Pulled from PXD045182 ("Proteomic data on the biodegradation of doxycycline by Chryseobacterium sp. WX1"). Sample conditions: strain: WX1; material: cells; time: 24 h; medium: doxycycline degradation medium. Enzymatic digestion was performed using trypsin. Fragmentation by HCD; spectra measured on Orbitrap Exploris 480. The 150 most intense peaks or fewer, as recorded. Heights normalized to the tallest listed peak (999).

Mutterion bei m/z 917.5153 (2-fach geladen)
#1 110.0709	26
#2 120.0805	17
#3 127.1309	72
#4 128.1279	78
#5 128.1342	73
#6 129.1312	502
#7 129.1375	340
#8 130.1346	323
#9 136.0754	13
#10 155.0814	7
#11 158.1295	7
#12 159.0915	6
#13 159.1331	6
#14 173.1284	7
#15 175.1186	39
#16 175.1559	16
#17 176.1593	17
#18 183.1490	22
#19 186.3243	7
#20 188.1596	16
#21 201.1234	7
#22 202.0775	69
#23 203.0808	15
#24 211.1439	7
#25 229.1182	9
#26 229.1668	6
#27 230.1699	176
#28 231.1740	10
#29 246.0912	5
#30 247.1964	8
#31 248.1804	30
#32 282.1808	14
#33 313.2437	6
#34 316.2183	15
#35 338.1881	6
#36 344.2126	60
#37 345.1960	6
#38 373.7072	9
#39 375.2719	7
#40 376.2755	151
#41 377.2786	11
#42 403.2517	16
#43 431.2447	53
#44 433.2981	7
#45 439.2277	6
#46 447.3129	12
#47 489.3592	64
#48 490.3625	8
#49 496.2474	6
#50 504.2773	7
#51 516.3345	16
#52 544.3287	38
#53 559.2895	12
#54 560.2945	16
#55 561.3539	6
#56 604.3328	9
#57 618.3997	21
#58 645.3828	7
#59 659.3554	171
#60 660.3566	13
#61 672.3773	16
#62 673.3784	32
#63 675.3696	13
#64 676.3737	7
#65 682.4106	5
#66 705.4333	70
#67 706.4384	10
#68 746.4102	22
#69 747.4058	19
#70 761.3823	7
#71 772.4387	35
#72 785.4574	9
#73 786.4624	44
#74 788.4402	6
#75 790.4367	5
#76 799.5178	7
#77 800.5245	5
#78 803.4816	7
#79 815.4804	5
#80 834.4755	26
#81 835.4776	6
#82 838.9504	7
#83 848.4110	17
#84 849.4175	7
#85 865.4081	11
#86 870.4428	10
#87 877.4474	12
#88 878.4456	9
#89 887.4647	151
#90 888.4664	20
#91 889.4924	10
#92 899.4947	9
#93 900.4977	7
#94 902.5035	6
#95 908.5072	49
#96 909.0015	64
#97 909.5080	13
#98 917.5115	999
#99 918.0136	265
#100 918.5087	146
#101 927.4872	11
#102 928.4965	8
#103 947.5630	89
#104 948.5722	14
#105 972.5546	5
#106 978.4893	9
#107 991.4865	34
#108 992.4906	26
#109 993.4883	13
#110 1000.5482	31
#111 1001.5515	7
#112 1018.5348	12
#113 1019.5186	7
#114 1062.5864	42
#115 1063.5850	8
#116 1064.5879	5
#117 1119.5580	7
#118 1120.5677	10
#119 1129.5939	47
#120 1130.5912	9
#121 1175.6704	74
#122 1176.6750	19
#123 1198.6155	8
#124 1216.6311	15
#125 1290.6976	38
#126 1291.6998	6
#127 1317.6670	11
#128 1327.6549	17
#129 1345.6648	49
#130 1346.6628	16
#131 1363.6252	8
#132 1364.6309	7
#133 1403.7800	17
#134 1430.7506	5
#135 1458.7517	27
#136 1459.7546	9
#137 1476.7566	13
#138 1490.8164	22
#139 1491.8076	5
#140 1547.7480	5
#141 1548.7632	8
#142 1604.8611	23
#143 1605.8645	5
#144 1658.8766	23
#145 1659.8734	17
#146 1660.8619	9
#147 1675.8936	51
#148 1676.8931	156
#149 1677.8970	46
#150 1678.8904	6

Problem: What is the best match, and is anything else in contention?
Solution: (+229.16)-NSLDLDLESEIK(+229.16)
Conf.: almost certain

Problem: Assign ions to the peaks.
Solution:
376.2755	y1
489.3592	y2
618.3997	y3
705.4333	y4
834.4755	y5
947.5630	y6
1062.5864	y7
1175.6704	y8
1290.6976	y9
1403.7800	y10
1490.8164	y11
344.2126	b1
431.2447	b2
544.3287	b3
659.3554	b4
772.4387	b5
887.4647	b6
1000.5482	b7
1129.5939	b8
1216.6311	b9
1345.6648	b10
1458.7517	b11
870.4428	b6-NH3
1198.6155	b9-H2O
1327.6549	b10-H2O
316.2183	a1
403.2517	a2
516.3345	a3
972.5546	a7
1317.6670	a10
1430.7506	a11
908.5072	prec-H2O²⁺
909.0015	prec-NH3²⁺
917.5115	prec²⁺
173.1284	internal SL-CO
201.1234	internal SL
229.1182	internal LD
230.1699	whole tag
127.1309	reporter ion
128.1279	reporter ion
128.1342	reporter ion
129.1312	reporter ion
129.1375	reporter ion
130.1346	reporter ion
231.1740	whole tag iso1
377.2786	y1 iso1
490.3625	y2 iso1
660.3566	b4 iso1
706.4384	y4 iso1
835.4776	y5 iso1
888.4664	b6 iso1
909.5080	prec-NH3²⁺ iso1
918.0136	prec²⁺ iso1
918.5087	prec²⁺ iso2
948.5722	y6 iso1
1001.5515	b7 iso1
1063.5850	y7 iso1
1064.5879	y7 iso2
1130.5912	b8 iso1
1176.6750	y8 iso1
1291.6998	y9 iso1
1346.6628	b10 iso1
1459.7546	b11 iso1
1491.8076	y11 iso1